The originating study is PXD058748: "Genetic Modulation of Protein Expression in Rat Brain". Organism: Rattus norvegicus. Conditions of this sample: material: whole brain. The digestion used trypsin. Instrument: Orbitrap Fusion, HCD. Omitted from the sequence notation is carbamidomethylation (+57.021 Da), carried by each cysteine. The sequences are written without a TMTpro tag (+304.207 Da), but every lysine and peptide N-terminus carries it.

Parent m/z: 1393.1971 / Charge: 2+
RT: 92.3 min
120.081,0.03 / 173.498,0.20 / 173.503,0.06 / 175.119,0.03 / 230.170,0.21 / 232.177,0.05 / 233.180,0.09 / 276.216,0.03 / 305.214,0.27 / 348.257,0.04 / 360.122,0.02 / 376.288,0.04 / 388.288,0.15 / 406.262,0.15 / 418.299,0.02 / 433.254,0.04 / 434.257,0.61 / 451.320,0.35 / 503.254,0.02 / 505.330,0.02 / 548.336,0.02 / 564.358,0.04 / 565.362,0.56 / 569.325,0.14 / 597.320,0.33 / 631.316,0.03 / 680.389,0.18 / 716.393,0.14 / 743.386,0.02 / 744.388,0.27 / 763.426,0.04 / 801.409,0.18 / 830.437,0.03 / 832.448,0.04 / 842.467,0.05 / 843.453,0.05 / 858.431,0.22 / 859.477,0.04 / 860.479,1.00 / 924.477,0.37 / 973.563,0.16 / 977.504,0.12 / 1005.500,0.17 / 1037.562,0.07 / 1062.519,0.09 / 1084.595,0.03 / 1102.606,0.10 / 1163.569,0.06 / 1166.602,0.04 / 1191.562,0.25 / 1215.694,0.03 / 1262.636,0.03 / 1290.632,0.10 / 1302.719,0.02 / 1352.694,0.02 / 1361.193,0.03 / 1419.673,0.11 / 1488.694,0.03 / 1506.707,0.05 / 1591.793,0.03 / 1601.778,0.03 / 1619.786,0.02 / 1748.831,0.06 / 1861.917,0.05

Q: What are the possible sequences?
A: EYFGGFGEVESIELPM[+15.9949]DNK
Certainty: high

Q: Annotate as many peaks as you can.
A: y5-64 at 860.48; b1 at 434.26; y2 at 565.36; y5 at 924.48; y1 at 451.32; b2 at 597.32; b3 at 744.39; tag ion at 305.21; b8 at 1191.56; b5 at 858.43; y3 at 680.39; b4 at 801.41; b6 at 1005.50; y6-64 at 973.56; a1 at 406.26; a2 at 569.33; a3 at 716.39; a6 at 977.50; b10 at 1419.67; b9 at 1290.63; y7-64 at 1102.61; b7 at 1062.52; y6 at 1037.56; b13 at 1748.83; a8 at 1163.57; b11 at 1506.71; b14 at 1861.92; y7 at 1166.60; y4-64 at 763.43; prec-64^2 at 1361.19; b12-18 at 1601.78; immonium F at 120.08; b11-18 at 1488.69; a9 at 1262.64; a5 at 830.44; a12 at 1591.79; y8-64 at 1215.69; y9-64 at 1302.72; y2-17 at 548.34; b12 at 1619.79; internal PM[+15.9949]D at 360.12

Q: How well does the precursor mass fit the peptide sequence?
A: m/z calculated: 1393.1979. Resulting error: -0.6 ppm.

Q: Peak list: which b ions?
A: b1, b2, b3, b4, b5, b6, b7, b8, b9, b10, b11, b12, b13 and b14.